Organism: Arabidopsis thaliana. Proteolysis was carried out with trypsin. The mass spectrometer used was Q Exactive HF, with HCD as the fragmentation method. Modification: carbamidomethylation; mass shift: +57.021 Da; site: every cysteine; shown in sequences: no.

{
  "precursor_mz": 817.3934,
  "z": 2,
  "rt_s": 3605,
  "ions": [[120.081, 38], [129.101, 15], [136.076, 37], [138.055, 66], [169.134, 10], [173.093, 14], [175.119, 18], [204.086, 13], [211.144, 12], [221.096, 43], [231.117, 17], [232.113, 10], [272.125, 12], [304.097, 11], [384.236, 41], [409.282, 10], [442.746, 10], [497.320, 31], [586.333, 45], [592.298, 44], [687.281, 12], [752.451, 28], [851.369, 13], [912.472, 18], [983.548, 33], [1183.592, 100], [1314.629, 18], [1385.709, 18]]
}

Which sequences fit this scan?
{"LNRLPSACVGDMVMA": "very high"}

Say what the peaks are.
b11 = 1183.592, b11^2 = 592.298, y2 = 221.096, b3 = 384.236, b4 = 497.320, b12 = 1314.629, b8 = 912.472, internal-MV = 231.117, internal-LP = 211.144, internal-VGD = 272.125, internal-GDM = 304.097

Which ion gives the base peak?
For m/z 1183.592, the assignment is b11: the first 11 residues (LNRLPSACVGD), charge 1+.

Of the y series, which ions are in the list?
y2.